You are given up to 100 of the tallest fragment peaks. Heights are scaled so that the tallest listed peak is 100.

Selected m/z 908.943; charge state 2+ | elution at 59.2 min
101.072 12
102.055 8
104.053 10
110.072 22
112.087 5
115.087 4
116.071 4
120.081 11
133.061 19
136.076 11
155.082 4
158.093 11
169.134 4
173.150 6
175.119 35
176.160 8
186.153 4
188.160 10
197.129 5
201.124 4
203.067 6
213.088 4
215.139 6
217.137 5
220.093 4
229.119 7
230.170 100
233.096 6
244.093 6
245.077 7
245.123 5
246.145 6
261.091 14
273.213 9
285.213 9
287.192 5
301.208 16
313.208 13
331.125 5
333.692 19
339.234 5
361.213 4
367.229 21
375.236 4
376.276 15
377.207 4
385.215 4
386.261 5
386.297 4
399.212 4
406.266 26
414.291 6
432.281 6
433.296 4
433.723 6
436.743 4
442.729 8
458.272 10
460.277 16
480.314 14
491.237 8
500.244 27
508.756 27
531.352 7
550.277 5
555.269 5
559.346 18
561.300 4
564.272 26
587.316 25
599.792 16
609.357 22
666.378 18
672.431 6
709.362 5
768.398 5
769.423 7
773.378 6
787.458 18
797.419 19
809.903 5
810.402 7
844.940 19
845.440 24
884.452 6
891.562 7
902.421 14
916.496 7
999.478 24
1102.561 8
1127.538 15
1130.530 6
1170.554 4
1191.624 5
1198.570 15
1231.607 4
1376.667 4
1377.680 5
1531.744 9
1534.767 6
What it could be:
1) (+229.16)-HLEGMSDQAIMELN - 99%
Formula: C73[13C]4H126N19[15N]O26S2
Explained intensity: 40%
Taxon: Mus musculus
Neutral mass: 1815.871 Da
Termini: one end was not made by the enzyme
Residues whose order the peaks leave open: I10-E12
Fragment assignments:
- imm Q, 101.072
- imm E, 102.055
- imm M, 104.053
- imm H, 110.072
- y1, 133.061
- y2-NH3, 229.119
- tag ion, 230.170
- y2, 246.145
- internal-SDQ, 331.125
- a1, 339.234
- b1, 367.229
- b2, 480.314
- b7-H2O 2+, 491.237
- b7 2+, 500.244
- b8-H2O 2+, 555.269
- b8 2+, 564.272
- b9 2+, 599.792
- b3, 609.357
- b4, 666.378
- a5, 769.423
- b5, 797.419
- b6, 884.452
- b7, 999.478
- b8, 1127.538
- b9, 1198.570

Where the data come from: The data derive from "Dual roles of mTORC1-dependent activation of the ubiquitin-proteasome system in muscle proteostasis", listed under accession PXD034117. The sample originates from Mus musculus. Conditions of this sample: material: skeletal muscle. Protein cleavage by trypsin. Data acquired on Q Exactive HF.